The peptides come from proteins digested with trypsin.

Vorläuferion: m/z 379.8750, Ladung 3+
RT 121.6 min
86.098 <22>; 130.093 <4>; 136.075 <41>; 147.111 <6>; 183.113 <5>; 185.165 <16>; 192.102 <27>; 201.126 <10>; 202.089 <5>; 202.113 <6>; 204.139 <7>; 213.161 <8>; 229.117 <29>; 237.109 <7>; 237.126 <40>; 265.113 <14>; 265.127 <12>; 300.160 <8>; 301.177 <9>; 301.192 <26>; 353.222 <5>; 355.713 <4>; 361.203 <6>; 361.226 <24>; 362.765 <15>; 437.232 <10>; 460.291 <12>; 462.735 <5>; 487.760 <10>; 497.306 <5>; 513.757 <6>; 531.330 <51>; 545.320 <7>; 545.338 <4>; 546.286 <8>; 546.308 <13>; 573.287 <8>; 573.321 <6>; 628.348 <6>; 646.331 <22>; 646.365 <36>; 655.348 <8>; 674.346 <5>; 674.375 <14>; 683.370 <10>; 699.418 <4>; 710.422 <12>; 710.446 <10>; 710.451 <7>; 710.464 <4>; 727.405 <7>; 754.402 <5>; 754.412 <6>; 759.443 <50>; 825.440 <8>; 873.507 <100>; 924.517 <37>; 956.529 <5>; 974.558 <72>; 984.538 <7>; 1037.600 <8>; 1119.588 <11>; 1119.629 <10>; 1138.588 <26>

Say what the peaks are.
y1 at 147.111 | y2 at 204.139 | y3 at 301.192 | y5 at 497.306 | y7 at 710.422 | y7^2+ at 355.713 | y8 at 873.507 | y8^2+ at 437.232 | y9 at 974.558 | y9^2+ at 487.760 | b2 at 265.113 | y9-H2O at 956.529 | a2 at 237.126 | int(RPV) at 353.222 | Imm-Y at 136.075

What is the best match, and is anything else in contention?
YTYGRPVPGK, near certain, 99%

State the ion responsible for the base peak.
The peak at m/z 873.507 is assigned to y8, which represents the last 8 residues (YGRPVPGK), charge 1+.

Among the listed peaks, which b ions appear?
b2.

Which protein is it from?
Ovostatin (LOC108695711, A0A8J1LBQ8), residues 247 to 256; the same sequence is also encoded elsewhere (other genes: 1).

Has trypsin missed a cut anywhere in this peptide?
Zero.